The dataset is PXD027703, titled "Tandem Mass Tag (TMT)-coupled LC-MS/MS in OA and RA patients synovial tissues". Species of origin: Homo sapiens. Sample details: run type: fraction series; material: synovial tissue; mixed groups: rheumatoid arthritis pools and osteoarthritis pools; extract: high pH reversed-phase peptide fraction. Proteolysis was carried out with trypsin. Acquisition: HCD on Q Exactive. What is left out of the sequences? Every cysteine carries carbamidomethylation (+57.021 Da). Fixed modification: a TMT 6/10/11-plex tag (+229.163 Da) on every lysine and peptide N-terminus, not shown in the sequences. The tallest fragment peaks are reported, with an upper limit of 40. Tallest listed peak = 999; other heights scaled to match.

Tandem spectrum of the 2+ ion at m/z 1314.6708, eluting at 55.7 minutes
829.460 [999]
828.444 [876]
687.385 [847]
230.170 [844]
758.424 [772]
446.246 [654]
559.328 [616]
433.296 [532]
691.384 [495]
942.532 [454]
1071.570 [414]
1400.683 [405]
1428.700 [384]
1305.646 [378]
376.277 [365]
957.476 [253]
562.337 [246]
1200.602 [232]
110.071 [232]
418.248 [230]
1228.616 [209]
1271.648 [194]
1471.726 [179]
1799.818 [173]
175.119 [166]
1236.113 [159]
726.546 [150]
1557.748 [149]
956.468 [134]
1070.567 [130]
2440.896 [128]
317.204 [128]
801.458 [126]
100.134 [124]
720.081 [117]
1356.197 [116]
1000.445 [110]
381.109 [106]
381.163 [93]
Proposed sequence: SELQAALEEAEASLEHEEGK (99%)
Monoisotopic mass: 2627.3332 Da
Mass error: -2.3 ppm
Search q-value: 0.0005
Peak labels: imm(H) (110.071), whole tag (230.170), b1 (317.204), y1 (376.277), a2 (418.248), y2 (433.296), b2 (446.246), b3 (559.328), y3 (562.337), b4 (687.385), y4 (691.384), b5 (758.424), y5 (828.444), b6 (829.460), b7 (942.532), y6 (957.476), y7 (1070.567), b8 (1071.570), y9 (1228.616), b10 (1271.648), precursor-H2O++ (1305.646), b11 (1400.683), y11 (1428.700), b12 (1471.726), y12 (1557.748)